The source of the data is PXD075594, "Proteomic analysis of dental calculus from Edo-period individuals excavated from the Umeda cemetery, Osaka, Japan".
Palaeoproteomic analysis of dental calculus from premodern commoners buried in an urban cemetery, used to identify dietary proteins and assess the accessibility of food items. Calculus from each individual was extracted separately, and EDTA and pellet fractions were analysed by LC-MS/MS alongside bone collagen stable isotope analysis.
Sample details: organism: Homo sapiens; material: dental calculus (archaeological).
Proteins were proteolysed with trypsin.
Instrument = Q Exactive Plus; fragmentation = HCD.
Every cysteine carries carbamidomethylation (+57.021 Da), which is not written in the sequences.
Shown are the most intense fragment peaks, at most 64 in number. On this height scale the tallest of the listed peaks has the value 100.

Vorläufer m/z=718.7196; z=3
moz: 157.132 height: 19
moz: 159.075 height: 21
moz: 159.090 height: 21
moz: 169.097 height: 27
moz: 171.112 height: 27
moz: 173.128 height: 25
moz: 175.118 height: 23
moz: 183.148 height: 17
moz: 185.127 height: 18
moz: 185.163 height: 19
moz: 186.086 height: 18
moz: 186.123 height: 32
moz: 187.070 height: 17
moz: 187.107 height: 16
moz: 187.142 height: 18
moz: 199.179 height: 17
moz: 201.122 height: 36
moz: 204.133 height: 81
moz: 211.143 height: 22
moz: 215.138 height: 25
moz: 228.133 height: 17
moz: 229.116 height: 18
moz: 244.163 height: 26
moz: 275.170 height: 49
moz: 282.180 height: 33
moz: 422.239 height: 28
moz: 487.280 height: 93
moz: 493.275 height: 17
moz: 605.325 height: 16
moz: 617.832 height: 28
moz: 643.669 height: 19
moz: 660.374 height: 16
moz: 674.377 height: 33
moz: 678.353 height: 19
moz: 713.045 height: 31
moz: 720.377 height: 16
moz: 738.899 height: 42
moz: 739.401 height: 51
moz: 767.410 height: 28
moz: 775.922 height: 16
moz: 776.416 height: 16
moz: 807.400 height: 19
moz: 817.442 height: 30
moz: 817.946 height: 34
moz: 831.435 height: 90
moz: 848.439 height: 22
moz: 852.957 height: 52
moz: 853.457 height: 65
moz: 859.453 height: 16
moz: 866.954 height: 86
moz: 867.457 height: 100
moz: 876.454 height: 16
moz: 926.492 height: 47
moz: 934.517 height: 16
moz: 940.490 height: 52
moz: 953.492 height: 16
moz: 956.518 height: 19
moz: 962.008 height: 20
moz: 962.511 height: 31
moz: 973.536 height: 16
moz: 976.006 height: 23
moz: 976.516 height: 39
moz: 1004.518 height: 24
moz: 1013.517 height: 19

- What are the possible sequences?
  FRLSRVVDFNIEGQAFAGK, very high

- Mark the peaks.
  * 204.13 = y2
* 275.17 = y3
* 422.24 = y4
* 493.28 = y5
* 678.35 = y7
* 807.40 = y8
* 487.28 = b8 2+
* 617.83 = b10 2+
* 674.38 = b11 2+
* 738.90 = b12 2+
* 767.41 = b13 2+
* 831.44 = b14 2+
* 866.95 = b15 2+
* 940.49 = b16 2+
* 976.01 = b17 2+
* 1004.52 = b18 2+
* 186.12 = y2-H2O
* 187.11 = y2-NH3
* 956.52 = b8-NH3
* 713.05 = precursor-NH3 3+
* 739.40 = b12 2+ 13C
* 867.46 = b15 2+ 13C
* 976.52 = b17 2+ 13C

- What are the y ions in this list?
  y2, y3, y4, y5, y7 and y8.

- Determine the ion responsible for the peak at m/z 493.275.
  The ion at m/z 493.275 is y5, corresponding to the last 5 residues (AFAGK), charge 1+.